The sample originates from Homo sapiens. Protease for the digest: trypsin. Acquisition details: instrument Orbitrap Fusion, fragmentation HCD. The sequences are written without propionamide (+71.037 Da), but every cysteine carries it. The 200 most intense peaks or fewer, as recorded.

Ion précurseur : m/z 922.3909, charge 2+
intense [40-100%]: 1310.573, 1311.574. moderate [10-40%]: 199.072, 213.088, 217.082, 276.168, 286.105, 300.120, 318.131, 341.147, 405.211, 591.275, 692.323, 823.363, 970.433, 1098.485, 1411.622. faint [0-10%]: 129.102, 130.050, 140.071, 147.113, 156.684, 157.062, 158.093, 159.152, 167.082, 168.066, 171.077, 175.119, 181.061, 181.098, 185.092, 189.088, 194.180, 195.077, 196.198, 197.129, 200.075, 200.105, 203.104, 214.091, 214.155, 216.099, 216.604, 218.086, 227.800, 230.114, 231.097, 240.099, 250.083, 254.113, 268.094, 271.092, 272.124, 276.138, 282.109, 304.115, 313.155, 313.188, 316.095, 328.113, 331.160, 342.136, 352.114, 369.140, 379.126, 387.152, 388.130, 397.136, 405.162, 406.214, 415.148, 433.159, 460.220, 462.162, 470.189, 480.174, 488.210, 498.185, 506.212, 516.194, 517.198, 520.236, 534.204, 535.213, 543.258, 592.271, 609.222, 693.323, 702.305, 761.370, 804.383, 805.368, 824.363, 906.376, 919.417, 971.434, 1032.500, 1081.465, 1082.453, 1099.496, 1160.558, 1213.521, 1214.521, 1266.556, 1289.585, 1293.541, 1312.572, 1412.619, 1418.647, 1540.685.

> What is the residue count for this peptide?
16 residues long.

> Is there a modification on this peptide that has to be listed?
No.

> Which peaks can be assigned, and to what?
- 175.12: y1
- 276.17: y2
- 405.21: y3
- 520.24: y4
- 591.28: y5
- 692.32: y6
- 823.36: y7
- 970.43: y8
- 1098.49: y9
- 1213.52: y10
- 1310.57: y11
- 1411.62: y12
- 217.08: b2
- 304.12: b3
- 433.16: b4
- 534.20: b5
- 158.09: y1-NH3
- 1081.47: y9-NH3
- 1293.54: y11-NH3
- 199.07: b2-H2O
- 286.11: b3-H2O
- 415.15: b4-H2O
- 516.19: b5-H2O
- 189.09: a2
- 405.16: a4
- 506.21: a5
- 185.09: int PD-CO
- 203.10: int ET-CO
- 213.09: int PD
- 231.10: int ET
- 300.12: int SET-H2O
- 318.13: int SET
- 341.15: int PDQ
- 200.08: b2-H2O+i
- 214.09: int PD+i
- 218.09: b2+i
- 406.21: y3+i
- 517.20: b5-H2O+i
- 693.32: y6+i
- 824.36: y7+i
- 971.43: y8+i
- 1099.50: y9+i
- 1214.52: y10+i
- 1311.57: y11+i
- 1312.57: y11+2i
- 1412.62: y12+i

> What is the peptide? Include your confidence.
ESSETPDQFMTADETR (secure)

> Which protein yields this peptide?
CD44 antigen (CD44, P16070), residues 716 to 731.